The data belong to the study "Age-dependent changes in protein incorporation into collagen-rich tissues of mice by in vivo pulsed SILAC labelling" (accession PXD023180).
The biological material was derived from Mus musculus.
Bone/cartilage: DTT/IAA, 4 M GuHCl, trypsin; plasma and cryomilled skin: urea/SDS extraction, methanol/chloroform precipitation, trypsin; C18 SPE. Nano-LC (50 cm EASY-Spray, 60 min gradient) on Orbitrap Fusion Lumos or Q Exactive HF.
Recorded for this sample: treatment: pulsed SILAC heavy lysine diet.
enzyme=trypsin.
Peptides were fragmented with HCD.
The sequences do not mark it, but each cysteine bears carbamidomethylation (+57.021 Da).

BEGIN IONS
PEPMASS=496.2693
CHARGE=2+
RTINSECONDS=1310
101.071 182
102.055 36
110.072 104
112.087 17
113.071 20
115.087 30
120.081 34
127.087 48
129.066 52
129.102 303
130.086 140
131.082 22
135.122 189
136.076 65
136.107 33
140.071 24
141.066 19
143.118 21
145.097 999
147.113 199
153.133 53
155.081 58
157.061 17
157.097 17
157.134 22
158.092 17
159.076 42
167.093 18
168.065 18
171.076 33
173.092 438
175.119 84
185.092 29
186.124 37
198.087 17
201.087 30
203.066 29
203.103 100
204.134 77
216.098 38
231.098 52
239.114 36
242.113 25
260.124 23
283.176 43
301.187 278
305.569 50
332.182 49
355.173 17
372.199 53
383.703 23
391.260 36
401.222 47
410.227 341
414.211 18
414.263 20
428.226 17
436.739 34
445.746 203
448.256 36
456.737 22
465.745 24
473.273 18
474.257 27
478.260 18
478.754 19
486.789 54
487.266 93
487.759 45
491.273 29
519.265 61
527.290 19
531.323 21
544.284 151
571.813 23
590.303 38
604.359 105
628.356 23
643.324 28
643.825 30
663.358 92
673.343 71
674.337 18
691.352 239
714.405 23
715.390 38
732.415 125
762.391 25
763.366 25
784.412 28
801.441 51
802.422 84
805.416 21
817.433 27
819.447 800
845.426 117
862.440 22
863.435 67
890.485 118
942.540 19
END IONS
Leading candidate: TASQRFPGK
Match confidence: 99%
Modified residues: none
Error: -0.6 ppm
Intensity explained: 75%
Cleavages seen: 8 of 8
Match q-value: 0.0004
Measured neutral mass: 990.524 Da
Residues whose order the peaks leave open: none
Labelled peaks:
101.071	imm(Q)
112.087	imm(R-NH3)
120.081	imm(F)
129.102	y1-H2O
130.086	y1-NH3
131.082	internal-AS-CO
141.066	internal-AS-H2O
145.097	a2
147.113	y1
155.081	b2-H2O
159.076	internal-AS
173.092	b2
186.124	y2-H2O
198.087	internal-SQ-H2O
204.134	y2
216.098	internal-SQ
242.113	b3-H2O
260.124	b3
283.176	y3-H2O
301.187	y3
372.199	internal-SQR
401.222	y7-H2O++
410.227	y7++
414.211	b8-H2O++
436.739	y8-H2O++
445.746	y8++
448.256	y4
487.266	p-H2O++
487.759	p-NH3++
519.265	internal-SQRF
544.284	b5
604.359	y5
663.358	a6
673.343	b6-H2O
691.352	b6
715.390	y6-NH3
732.415	y6
801.441	y7-H2O
802.422	y7-NH3
817.433	a8
819.447	y7
845.426	b8
890.485	y8